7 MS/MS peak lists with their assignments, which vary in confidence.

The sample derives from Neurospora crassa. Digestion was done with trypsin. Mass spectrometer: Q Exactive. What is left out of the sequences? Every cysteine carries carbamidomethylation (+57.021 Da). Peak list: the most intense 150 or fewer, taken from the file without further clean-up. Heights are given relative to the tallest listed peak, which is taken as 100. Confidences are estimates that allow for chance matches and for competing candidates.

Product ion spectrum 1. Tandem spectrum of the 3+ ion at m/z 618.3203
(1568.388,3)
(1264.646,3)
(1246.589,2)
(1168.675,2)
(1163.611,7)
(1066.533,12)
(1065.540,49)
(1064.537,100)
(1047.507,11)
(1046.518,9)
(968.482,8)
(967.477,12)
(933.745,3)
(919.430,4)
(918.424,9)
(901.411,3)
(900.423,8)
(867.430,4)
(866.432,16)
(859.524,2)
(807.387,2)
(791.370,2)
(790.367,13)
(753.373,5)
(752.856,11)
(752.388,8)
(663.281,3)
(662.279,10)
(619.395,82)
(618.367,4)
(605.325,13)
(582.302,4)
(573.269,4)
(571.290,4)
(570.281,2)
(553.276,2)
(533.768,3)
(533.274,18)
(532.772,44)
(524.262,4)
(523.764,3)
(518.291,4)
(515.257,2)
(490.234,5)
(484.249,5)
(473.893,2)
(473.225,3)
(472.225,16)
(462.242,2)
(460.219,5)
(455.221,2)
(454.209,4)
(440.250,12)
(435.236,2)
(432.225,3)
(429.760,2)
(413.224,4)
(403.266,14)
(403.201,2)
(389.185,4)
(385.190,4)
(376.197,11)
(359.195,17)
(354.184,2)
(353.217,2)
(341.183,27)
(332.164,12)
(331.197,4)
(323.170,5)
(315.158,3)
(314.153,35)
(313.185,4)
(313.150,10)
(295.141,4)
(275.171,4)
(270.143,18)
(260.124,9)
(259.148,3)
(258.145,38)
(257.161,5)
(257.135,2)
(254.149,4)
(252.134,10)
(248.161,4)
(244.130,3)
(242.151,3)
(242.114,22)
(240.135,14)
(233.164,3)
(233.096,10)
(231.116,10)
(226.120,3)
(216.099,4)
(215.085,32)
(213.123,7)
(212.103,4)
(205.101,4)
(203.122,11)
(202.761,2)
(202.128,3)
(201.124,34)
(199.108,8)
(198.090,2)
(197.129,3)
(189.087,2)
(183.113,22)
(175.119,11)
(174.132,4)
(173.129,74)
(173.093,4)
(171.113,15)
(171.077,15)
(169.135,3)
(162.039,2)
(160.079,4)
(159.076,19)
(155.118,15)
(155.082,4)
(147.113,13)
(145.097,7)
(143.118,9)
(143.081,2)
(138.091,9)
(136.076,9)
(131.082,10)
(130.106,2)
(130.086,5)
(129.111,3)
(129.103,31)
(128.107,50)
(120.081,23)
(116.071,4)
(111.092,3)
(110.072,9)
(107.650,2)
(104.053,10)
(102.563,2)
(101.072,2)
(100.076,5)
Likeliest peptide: VTSAVMTVPTNFSDKQK
Probability correct: 99%
Source protein: Chaperone dnaK (NCU00692, Q7SHW2)
Protein's organism: Neurospora crassa
Labelled peaks: 1064.537 = y9, 173.129 = a2, 1065.540 = y9 iso1, 532.772 = y9^2+, 258.145 = y2-NH3, 314.153 = int VMT-H2O, 201.124 = b2, 215.085 = int MT-H2O, 129.103 = y1-H2O, 341.183 = b4-H2O, 120.081 = immonium F, 242.114 = int TSA-H2O, 183.113 = b2-H2O, 159.076 = int SA, 270.143 = b3-H2O, 533.274 = y9^2+ iso1, 359.195 = b4, 866.432 = y7, 171.077 = int TS-H2O, 171.113 = int AV, 403.266 = y3, 605.325 = y5, 147.113 = y1, 967.477 = y8, 332.164 = int VMT, 440.250 = b5-H2O, 203.122 = int VM-CO, 1047.507 = y9-NH3, 104.053 = immonium M, 131.082 = int SA-CO, 662.279 = int PTNFSD, 231.116 = int VM, 313.150 = int PTN, 233.096 = int MT, 260.124 = int TSA, 143.118 = int AV-CO, 138.091 = y2^2+, 1046.518 = y9-H2O, 968.482 = y8 iso1, 752.388 = y6, 199.108 = int PT, 1163.611 = y10, 130.086 = y1-NH3, 257.161 = y2-H2O, 460.219 = int PTNF, 484.249 = y8^2+, 571.290 = b6-H2O, 216.099 = int TN, 582.302 = y10^2+, 160.079 = int SA iso1, 174.132 = a2 iso1, 524.262 = y9-NH3^2+, 295.141 = int PTN-H2O, 205.101 = int MT-CO, 275.171 = y2, 518.291 = y4, 389.185 = int SAVM, 331.197 = a4, 867.430 = y7 iso1, 244.130 = int DK, 663.281 = int PTNFSD iso1, 315.158 = int VMT-H2O iso1, 197.129 = int VP, 169.135 = int VP-CO, 1264.646 = y11, 523.764 = y9-H2O^2+, 259.148 = y2-NH3 iso1, 202.128 = b2 iso1, 130.106 = y1-H2O iso1, 403.201 = int AVMT, 189.087 = int TS, 101.072 = immonium Q

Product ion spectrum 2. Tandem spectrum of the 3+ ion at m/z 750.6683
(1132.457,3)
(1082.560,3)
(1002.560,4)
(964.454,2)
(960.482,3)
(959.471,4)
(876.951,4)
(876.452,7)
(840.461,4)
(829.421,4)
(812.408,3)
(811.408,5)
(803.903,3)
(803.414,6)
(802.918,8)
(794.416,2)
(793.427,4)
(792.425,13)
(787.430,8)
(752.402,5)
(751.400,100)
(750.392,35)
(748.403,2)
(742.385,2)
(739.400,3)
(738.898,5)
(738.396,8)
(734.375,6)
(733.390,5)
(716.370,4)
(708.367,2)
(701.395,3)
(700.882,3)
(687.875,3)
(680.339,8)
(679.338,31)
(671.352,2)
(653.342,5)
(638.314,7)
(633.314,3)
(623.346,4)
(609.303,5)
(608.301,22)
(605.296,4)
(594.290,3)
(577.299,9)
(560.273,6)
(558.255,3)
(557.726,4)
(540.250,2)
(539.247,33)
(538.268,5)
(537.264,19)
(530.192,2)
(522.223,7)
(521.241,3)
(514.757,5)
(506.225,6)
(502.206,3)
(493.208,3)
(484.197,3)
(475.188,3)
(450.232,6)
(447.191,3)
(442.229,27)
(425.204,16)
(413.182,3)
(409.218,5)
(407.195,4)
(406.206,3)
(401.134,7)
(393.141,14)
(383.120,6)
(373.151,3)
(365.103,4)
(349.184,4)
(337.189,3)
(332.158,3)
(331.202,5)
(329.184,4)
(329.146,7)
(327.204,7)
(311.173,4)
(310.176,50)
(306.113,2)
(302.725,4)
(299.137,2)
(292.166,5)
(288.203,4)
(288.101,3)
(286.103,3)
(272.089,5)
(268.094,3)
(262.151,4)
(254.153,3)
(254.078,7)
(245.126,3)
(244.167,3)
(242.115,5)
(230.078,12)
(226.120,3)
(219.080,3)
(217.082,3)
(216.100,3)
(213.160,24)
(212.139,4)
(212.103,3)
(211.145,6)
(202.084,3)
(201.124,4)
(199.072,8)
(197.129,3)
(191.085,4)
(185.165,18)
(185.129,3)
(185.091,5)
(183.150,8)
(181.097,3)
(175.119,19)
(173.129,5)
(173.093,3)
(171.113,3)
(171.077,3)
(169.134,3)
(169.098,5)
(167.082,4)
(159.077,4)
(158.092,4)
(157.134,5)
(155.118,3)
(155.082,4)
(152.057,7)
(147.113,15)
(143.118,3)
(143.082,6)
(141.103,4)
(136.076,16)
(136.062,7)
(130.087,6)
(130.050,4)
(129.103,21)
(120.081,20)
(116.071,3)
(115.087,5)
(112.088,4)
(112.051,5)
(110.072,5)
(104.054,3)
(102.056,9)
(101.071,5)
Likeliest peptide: [Acetyl]-SS[Phospho]SDFETERSPLLAASTSSR
Probability correct: 50%
Next best: [Acetyl]-SSS[Phospho]DFETERSPLLAASTSSR (prob. 35%); [Acetyl]-S[Phospho]SSDFETERSPLLAASTSSR (prob. 15%)
Positional isomers that this scan does not fully resolve.
Source protein: Pre-rRNA processing protein (NCU01668, V5IR41)
Protein's organism: Neurospora crassa
Labelled peaks, taking the likeliest candidate: 679.338 = y7, 608.301 = y6, 120.081 = immonium F, 175.119 = y1, 537.264 = y5, 792.425 = y8, 102.056 = a1, 738.396 = y14^2+, 680.339 = y7 iso1, 199.072 = b2-H3PO4, 802.918 = y15^2+, 401.134 = b4-H3PO4, 876.452 = y16^2+, 803.414 = y15^2+ iso1, 450.232 = y4, 738.898 = y14^2+ iso1, 609.303 = y6 iso1, 538.268 = y5 iso1, 876.951 = y16^2+ iso1, 158.092 = y1-NH3, 130.050 = b1, 262.151 = y2, 793.427 = y8 iso1, 623.346 = y12^2+, 112.088 = immonium R-NH3, 1002.560 = y10, 349.184 = y3, 687.875 = y13^2+, 739.400 = y14^2+ iso2, 245.126 = y2-NH3, 332.158 = y3-NH3, 286.103 = b3-H3PO4

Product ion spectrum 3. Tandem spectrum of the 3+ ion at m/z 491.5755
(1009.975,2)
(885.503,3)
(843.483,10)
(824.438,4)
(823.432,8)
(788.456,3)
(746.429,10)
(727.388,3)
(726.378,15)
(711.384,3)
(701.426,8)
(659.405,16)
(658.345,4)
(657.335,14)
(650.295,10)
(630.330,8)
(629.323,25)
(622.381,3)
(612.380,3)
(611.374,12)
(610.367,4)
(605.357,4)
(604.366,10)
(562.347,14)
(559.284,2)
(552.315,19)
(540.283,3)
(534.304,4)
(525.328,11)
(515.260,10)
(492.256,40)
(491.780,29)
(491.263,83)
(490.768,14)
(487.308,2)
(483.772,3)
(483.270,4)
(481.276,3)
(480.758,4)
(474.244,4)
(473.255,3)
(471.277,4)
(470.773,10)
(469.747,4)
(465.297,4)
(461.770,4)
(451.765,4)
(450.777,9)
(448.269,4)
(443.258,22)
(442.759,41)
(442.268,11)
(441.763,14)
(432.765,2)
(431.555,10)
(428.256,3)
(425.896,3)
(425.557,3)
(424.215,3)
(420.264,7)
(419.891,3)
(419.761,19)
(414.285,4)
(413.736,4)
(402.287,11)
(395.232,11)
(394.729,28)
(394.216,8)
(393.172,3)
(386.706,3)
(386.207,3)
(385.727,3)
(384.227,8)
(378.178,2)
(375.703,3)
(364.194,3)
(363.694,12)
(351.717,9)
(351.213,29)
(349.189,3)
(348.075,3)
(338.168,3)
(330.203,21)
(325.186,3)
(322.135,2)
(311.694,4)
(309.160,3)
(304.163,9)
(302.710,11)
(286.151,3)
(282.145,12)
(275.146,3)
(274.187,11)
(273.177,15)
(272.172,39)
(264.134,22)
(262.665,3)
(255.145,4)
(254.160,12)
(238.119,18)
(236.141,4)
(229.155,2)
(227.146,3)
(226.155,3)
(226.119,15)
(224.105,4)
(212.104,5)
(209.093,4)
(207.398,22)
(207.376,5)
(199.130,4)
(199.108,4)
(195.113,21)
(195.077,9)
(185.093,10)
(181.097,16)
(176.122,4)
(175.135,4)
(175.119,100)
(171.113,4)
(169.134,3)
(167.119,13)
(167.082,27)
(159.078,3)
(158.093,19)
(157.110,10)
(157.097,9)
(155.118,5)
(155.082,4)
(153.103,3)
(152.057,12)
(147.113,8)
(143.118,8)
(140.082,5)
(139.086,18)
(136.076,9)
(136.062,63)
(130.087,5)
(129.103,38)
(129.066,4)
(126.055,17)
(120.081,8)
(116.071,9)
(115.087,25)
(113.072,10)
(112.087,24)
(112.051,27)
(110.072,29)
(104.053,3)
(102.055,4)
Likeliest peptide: KSVS[Phospho]PAPPPVEER
Probability correct: 90%
Next best: KS[Phospho]VSPAPPPVEER (prob. 5%)
Positional isomers that this scan does not fully resolve.
Source protein: C2 domain-containing protein (NCU09847, V5INI3)
Protein's organism: Neurospora crassa
Labelled peaks, taking the likeliest candidate: 175.119 = y1, 629.323 = y5, 112.087 = immonium R-NH3, 158.093 = y1-NH3, 552.315 = b6-H3PO4, 726.378 = y6, 363.694 = y6^2+, 746.429 = b8-H3PO4, 843.483 = b9-H3PO4, 650.295 = b6, 157.110 = y1-H2O, 304.163 = y2, 823.432 = y7, 630.330 = y5 iso1, 384.227 = b4-H3PO4, 199.108 = b2-NH3, 176.122 = y1 iso1, 824.438 = y7 iso1, 102.055 = immonium E, 286.151 = y2-H2O, 481.276 = b5-H3PO4, 364.194 = y6^2+ iso1, 325.186 = b7-H3PO4^2+, 727.388 = y6 iso1

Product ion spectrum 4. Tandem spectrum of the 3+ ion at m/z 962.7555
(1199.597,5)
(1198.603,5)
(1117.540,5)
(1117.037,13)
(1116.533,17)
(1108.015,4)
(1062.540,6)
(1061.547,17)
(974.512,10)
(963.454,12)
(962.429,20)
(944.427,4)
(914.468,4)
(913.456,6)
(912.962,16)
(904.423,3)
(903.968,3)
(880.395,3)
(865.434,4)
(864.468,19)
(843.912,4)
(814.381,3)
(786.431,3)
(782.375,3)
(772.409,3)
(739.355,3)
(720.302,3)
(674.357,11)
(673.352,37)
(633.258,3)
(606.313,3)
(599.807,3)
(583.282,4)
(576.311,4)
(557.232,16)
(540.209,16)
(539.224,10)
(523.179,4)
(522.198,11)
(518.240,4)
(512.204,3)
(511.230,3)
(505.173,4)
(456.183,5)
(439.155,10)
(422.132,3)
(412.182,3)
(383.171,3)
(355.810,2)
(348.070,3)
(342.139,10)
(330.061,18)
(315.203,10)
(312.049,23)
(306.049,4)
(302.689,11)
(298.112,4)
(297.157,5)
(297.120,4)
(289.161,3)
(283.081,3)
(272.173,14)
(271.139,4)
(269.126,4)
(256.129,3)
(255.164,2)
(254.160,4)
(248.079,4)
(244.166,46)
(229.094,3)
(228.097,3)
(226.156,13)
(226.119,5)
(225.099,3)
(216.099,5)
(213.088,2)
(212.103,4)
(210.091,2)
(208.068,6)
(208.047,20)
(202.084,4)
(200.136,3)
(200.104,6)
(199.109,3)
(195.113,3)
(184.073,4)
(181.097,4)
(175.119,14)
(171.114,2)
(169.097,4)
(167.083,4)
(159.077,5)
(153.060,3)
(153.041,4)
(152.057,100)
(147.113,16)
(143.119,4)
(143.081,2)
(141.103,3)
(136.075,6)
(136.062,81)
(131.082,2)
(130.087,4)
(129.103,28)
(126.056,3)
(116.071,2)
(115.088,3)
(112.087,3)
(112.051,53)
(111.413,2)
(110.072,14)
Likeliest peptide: SASNNT[Phospho]PGNNYSSSNIHSSTLPSSSAPK
Probability correct: 40%
Next best: SAS[Phospho]NNTPGNNYSSSNIHSSTLPSSSAPK (prob. 40%); S[Phospho]ASNNTPGNNYSSSNIHSSTLPSSSAPK (prob. 10%)
Positional isomers that this scan does not fully resolve.
Source protein: Uncharacterized protein (NCU00420, U9WH02)
Protein's organism: Neurospora crassa
Labelled peaks, taking the likeliest candidate: 244.166 = y2, 673.352 = y7, 129.103 = y1-H2O, 1061.547 = y11, 1116.533 = y22^2+, 557.232 = b6-H3PO4, 147.113 = y1, 110.072 = immonium H, 1117.037 = y22^2+ iso1, 226.156 = y2-H2O, 674.357 = y7 iso1, 315.203 = y3, 342.139 = b4-H2O, 974.512 = y10, 136.075 = immonium Y, 1117.540 = y22^2+ iso2, 456.183 = b5-H2O, 1198.603 = y12, 159.077 = b2, 1199.597 = y12 iso1, 130.087 = y1-NH3, 843.912 = y17^2+, 269.126 = int PGN, 1108.015 = y22-NH3^2+, 256.129 = int SAP, 228.097 = b3-H2O, 599.807 = y12^2+, 786.431 = y8, 131.082 = a2

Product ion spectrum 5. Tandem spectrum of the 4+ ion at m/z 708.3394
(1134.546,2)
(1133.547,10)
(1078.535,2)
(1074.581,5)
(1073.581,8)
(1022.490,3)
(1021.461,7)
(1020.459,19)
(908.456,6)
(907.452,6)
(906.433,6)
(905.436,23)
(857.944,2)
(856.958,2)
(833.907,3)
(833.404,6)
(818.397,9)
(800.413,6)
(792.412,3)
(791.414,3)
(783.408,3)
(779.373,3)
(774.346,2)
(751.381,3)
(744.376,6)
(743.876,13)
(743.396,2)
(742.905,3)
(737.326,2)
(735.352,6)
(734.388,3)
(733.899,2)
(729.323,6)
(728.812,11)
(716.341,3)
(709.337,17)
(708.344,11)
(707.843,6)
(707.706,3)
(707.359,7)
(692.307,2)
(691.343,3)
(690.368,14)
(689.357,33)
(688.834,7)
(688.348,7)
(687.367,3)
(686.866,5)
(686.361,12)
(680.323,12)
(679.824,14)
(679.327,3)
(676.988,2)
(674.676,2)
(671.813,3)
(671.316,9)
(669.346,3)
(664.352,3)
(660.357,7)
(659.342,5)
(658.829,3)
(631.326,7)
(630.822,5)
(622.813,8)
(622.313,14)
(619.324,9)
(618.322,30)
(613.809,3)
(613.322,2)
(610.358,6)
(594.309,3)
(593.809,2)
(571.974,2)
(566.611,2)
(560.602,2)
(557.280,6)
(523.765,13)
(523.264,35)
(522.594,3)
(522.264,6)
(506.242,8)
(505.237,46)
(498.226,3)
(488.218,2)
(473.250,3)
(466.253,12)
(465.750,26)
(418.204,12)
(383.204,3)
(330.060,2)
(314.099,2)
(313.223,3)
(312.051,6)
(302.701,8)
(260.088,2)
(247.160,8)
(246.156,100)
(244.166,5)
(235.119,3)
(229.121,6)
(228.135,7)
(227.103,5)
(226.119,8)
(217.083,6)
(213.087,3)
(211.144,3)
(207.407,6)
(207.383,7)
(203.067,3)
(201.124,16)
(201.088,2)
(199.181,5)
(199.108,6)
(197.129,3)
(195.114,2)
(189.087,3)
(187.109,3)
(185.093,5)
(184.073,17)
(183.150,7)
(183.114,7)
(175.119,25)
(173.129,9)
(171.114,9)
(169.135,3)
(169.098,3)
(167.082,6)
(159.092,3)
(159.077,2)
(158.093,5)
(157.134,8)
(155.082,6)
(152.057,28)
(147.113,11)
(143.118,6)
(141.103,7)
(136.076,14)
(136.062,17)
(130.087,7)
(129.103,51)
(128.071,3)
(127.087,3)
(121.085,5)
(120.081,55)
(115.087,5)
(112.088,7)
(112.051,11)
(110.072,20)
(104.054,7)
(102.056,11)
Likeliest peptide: DPERPRPQS[Phospho]PTDKILDSEALSGDAR
Probability correct: 98%
Source protein: Uncharacterized protein (NCU09017, Q7S0R6)
Protein's organism: Neurospora crassa
Labelled peaks: 246.156 = y2, 505.237 = y5, 523.264 = b9-H3PO4^2+, 689.357 = y7, 618.322 = y6, 175.119 = y1, 905.436 = y9, 1020.459 = y10, 201.124 = int LS, 679.824 = b12-H3PO4^2+, 622.313 = b11-H3PO4^2+, 743.876 = b13-H3PO4^2+, 523.765 = b9-H3PO4^2+ iso1, 680.323 = b12-H3PO4^2+ iso1, 418.204 = y4, 708.344 = p^4+, 102.056 = immonium E, 728.812 = b12^2+, 1133.547 = y11, 173.129 = int LS-CO, 619.324 = y6 iso1, 818.397 = y8, 171.114 = int PT-CO, 247.160 = y2 iso1, 506.242 = y5 iso1, 226.119 = int PQ, 622.813 = b11-H3PO4^2+ iso1, 183.114 = int LS-H2O, 112.088 = immonium R-NH3, 1021.461 = y10 iso1, 906.433 = y9 iso1, 217.083 = int TD, 744.376 = b13-H3PO4^2+ iso1, 800.413 = b14-H3PO4^2+, 199.108 = int PT, 185.093 = a2, 158.093 = y1-NH3, 227.103 = int PE, 751.381 = b6, 189.087 = int TD-CO, 498.226 = b4, 383.204 = int PER, 203.067 = int DS, 213.087 = b2, 201.088 = int EA, 566.611 = b14^3+, 856.958 = b15-H3PO4^2+, 260.088 = int SGD, 1134.546 = y11 iso1

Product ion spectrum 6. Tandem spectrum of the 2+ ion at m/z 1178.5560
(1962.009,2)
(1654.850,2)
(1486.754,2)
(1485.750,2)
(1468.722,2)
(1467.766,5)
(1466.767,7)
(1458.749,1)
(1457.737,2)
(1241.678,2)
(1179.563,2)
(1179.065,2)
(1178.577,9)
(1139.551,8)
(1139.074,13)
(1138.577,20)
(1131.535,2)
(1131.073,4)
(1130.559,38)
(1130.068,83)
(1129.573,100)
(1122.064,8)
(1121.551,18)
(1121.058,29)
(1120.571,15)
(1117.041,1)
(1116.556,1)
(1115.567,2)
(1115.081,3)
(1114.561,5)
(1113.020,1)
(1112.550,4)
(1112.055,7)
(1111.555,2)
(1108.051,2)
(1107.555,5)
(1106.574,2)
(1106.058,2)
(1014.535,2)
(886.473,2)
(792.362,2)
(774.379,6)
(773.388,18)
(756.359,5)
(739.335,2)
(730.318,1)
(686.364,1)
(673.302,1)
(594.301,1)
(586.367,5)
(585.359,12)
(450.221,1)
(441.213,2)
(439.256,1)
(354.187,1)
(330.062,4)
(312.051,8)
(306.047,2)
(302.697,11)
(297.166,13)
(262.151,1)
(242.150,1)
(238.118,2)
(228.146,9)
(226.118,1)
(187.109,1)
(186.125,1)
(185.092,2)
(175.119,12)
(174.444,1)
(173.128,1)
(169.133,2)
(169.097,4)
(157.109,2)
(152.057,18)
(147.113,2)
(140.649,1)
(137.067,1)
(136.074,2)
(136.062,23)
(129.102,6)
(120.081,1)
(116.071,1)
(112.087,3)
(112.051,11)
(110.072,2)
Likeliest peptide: RAS[Phospho]GSYSTPQNIQIPSQQASR
Probability correct: 90%
Next best: RASGS[Phospho]YSTPQNIQIPSQQASR (prob. 5%)
Positional isomers that this scan does not fully resolve.
Source protein: Oxysterol binding protein 1 (NCU00579, V5IQK7)
Protein's organism: Neurospora crassa
Labelled peaks, taking the likeliest candidate: 1129.573 = p-H3PO4^2+, 1130.068 = p-H3PO4^2+ iso1, 773.388 = y7, 297.166 = b3-H3PO4, 175.119 = y1, 228.146 = b2, 1466.767 = y13, 1467.766 = y13 iso1, 756.359 = y7-NH3, 112.087 = immonium R-NH3, 1014.535 = y9, 886.473 = y8, 157.109 = y1-H2O, 136.074 = immonium Y, 1486.754 = b14-H3PO4 iso1, 185.092 = int PS, 1131.535 = b11-H3PO4, 441.213 = b5-H3PO4, 792.362 = b14^2+, 1654.850 = y15, 1485.750 = b14-H3PO4, 1241.678 = y11, 242.150 = int IQ, 354.187 = b4-H3PO4, 262.151 = y2, 226.118 = int PQ

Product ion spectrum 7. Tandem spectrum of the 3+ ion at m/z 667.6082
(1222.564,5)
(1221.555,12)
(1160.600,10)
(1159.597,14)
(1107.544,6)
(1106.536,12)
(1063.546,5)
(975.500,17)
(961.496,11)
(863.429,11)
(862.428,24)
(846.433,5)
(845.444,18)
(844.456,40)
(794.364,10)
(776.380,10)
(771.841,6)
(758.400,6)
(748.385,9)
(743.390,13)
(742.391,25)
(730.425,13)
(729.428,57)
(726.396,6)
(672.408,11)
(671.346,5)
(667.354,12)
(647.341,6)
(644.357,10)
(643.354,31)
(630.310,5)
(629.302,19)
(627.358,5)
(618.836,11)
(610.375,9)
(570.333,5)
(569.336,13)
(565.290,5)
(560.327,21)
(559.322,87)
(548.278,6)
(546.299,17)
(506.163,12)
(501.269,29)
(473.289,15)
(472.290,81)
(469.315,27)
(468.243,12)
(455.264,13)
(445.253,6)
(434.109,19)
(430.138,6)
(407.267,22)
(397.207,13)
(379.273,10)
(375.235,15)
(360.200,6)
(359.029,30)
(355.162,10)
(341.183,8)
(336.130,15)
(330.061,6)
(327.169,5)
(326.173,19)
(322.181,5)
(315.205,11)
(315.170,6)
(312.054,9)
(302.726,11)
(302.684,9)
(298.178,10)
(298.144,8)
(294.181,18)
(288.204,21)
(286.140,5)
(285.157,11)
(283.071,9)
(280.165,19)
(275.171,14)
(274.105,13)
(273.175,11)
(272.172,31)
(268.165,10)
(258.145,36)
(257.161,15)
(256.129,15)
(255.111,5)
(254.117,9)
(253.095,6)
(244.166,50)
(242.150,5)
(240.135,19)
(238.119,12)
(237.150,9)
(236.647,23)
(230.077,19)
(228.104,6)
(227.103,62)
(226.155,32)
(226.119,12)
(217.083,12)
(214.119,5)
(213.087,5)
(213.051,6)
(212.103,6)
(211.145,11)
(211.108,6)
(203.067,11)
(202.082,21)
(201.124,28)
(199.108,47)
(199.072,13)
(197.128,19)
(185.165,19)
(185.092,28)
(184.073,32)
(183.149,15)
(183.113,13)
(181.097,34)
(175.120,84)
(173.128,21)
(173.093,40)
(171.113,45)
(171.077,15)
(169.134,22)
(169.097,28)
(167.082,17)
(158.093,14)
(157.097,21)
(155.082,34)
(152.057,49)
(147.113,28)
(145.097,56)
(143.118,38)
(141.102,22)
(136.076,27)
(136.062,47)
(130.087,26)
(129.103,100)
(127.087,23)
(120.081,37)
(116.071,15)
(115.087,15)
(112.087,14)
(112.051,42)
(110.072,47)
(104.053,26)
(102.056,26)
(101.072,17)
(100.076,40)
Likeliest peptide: ATTS[Phospho]SDHDMMDGLSPSLR
Probability correct: 40%
Next best: ATTSS[Phospho]DHDMMDGLSPSLR (prob. 35%); ATT[Phospho]SSDHDMMDGLSPSLR (prob. 20%)
Positional isomers that this scan does not fully resolve.
Source protein: UBA domain-containing protein (NCU01189, Q1K848)
Protein's organism: Neurospora crassa
Labelled peaks, taking the likeliest candidate: 559.322 = y5, 175.120 = y1, 472.290 = y4, 729.428 = y7, 145.097 = a2, 110.072 = immonium H, 844.456 = y8, 173.093 = b2, 258.145 = int GLS, 155.082 = b2-H2O, 104.053 = immonium M, 236.647 = y4^2+, 288.204 = y2, 560.327 = y5 iso1, 280.165 = y5^2+, 240.135 = int GLS-H2O, 975.500 = y9, 375.235 = y3, 473.289 = y4 iso1, 256.129 = b3-H2O, 158.093 = y1-NH3, 112.087 = immonium R-NH3, 730.425 = y7 iso1, 455.264 = y4-NH3, 1221.555 = y11, 1106.536 = y10, 672.408 = y6, 298.178 = int LSP, 237.150 = y4^2+ iso1, 1107.544 = y10 iso1, 771.841 = y14-H2O^2+, 286.140 = int DGL, 1222.564 = y11 iso1